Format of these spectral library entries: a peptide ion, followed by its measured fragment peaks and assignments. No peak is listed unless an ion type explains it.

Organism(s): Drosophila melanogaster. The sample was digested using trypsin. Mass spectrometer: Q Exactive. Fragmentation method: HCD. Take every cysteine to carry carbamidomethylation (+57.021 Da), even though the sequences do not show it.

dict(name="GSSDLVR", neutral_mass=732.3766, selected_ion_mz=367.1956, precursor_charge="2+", x=np.array([112.087, 117.066, 127.050, 145.061, 147.076, 157.061, 158.092, 175.072, 175.119, 185.056, 185.165, 201.124, 203.067, 213.159, 214.083, 229.118, 257.160, 274.187, 298.139, 316.151, 370.245, 387.271, 502.298, 571.323, 589.332]), RelativeIntensity=np.array([7, 41, 9, 22, 11, 22, 18, 17, 100, 6, 10, 10, 11, 7, 6, 11, 19, 47, 4, 14, 7, 90, 45, 4, 54]), assignment=["imm R-NH3", "a2", "b2-H2O", "b2", "internal SS-CO", "internal SS-H2O", "y1-NH3", "internal SS", "y1", "internal SD-H2O", "internal LV-CO", "internal DL-CO", "internal SD", "internal LV", "b3-H2O", "internal DL", "y2-NH3", "y2", "internal SDL-H2O", "internal SDL", "y3-NH3", "y3", "y4", "y5-H2O", "y5"])
Confidence: near certain

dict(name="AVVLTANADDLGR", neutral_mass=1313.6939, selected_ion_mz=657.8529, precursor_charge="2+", x=np.array([112.087, 143.118, 145.098, 155.081, 158.092, 171.113, 173.092, 175.119, 185.165, 186.088, 187.144, 197.128, 213.160, 215.114, 215.139, 232.141, 270.181, 345.224, 400.222, 460.252, 575.281, 646.316, 743.332, 760.361, 831.393, 932.445, 1045.529, 1144.596]), RelativeIntensity=np.array([7, 60, 7, 7, 12, 100, 8, 39, 17, 9, 8, 13, 14, 8, 11, 8, 34, 59, 7, 31, 11, 13, 8, 22, 32, 53, 25, 10]), assignment=["imm R-NH3", "a2", "internal TA-CO", "internal TA-H2O", "y1-NH3", "b2", "internal TA", "y1", "internal VL-CO", "internal AN", "internal LT-CO", "internal LT-H2O", "internal VL", "y2-NH3", "internal LT", "y2", "b3", "y3", "internal LTAN", "y4", "y5", "y6", "y7-NH3", "y7", "y8", "y9", "y10", "y11"])
Confidence: near certain